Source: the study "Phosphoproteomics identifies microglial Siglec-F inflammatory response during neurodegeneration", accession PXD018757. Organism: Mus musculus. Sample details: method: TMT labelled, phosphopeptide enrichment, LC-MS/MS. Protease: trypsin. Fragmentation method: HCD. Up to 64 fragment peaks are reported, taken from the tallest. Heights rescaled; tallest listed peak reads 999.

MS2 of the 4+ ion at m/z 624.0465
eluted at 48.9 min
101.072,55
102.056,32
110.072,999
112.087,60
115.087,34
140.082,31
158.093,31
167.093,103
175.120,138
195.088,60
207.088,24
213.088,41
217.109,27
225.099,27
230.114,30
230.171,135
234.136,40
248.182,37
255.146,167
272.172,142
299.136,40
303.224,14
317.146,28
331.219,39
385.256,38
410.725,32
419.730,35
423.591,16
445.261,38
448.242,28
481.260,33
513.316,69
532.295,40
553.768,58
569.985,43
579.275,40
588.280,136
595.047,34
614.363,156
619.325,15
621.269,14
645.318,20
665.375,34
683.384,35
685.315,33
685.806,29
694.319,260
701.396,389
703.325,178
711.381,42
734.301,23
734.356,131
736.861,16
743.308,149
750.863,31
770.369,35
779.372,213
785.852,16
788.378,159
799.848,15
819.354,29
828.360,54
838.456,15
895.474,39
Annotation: 175.12: y1 +R, 272.17: y2 +P, 385.26: y3 +I, 513.32: y4 +Q, 614.36: y5 +T, 701.40: y6 +S, 838.46: y7 +H, 419.73: y7^2, 895.47: y8 +G, 448.24: y8^2, 694.32: y12^2, 331.22: b1 +(tmt)-T, 445.26: b2 +N, 532.30: b3 +S, 619.33: b4 +S, 734.36: b5 +D, 553.77: b8^2 +SER, 743.31: b11^2 +S(ph)PD, 799.85: b12^2 +L, 828.36: b13^2 +G, 158.09: y1-17, 255.15: y2-17, 683.38: y6-18, 410.73: y7-18^2, 685.32: y12-18^2, 588.28: b9-98^2, 734.30: b11-18^2, 750.86: b12-98^2, 779.37: b13-98^2, 819.35: b13-18^2, 303.22: a1, 167.09: internal GH-28, 195.09: internal GH, 207.09: internal HS-18, 213.09: internal PD, 225.10: internal HS, 230.11: internal TQ, 299.14: internal STQ-18, 317.15: internal STQ, 101.07: Q immonium, 102.06: E immonium, 110.07: H immonium, 112.09: R-17 immonium, 230.17: whole tag
Peptide: (tmt)-TNSSDSERS(ph)PDLGHSTQIPR (0.90); (tmt)-TNSSDS(ph)ERSPDLGHSTQIPR (0.10)
Modified residues: a TMT 6/10/11-plex tag on the N-terminus and phosphorylation on S9
Elemental formula: C95[13C]4H163N31[15N]O41P
Calculated monoisotopic mass: 2492.1496 Da
Share of listed intensity explained: 83%
Cleavages seen: 15 of 19
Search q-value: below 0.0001
Protein match: Phosphofurin acidic cluster sorting protein 1 (Pacs1, Q8K212)
Residues: 524-543
Protein's organism: Mus musculus
Neutral mass: 2492.157 Da